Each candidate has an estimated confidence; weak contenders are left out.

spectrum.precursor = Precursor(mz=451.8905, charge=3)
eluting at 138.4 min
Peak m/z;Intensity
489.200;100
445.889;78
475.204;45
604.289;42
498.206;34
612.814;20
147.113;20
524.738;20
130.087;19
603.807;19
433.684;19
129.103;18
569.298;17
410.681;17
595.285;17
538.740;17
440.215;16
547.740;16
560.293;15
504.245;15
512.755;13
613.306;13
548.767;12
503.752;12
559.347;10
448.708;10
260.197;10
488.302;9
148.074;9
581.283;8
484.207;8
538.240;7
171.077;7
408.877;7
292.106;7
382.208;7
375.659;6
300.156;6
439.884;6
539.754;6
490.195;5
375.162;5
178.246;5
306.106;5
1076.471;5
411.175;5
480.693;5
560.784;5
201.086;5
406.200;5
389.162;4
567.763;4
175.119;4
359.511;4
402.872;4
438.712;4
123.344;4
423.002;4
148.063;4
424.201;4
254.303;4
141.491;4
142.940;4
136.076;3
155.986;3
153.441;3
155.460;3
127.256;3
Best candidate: ESLNEAIAEVLK, carrying a calcium ion in place of two protons (+37.947 Da) at an undetermined site, probability 90%
Source protein: Large ribosomal subunit protein uL1 (rpl-10a, Q9N4I4); Position in protein: 7-18; Species: Caenorhabditis elegans
Annotation:
* 147.11 = y1
* 260.20 = y2
* 559.35 = y5
* 512.76 = y9^2
* 569.30 = y10^2
* 612.81 = y11^2
* 408.88 = y11^3
* 129.10 = y1-H2O
* 130.09 = y1-NH3
* 503.75 = y9-H2O^2
* 504.25 = y9-NH3^2
* 560.29 = y10-H2O^2
* 560.78 = y10-NH3^2
* 603.81 = y11-H2O^2
* 1076.47 = b10-H2O
* 445.89 = precursor-H2O^3
* 300.16 = int(AEV)

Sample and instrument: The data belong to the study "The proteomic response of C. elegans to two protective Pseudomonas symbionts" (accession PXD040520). Sampled organism(s): Caenorhabditis elegans. About 1,500 worms per replicate were lysed with SDS/guanidinium buffer, sonicated with glass beads, reduced, alkylated and digested by SP3. Label-free DDA HCD nanoLC-MS/MS used a 2 h gradient on a 50 cm C18 column with an Orbitrap Fusion Lumos. The sample: material: whole body; genotype: wild type; treatment: Escherichia coli OP50 (control); time: 12 h post L4 (young adult); medium: peptone-free medium plates. The proteins were cleaved with trypsin. Instrument used: Orbitrap Fusion Lumos. Fragmentation used: HCD.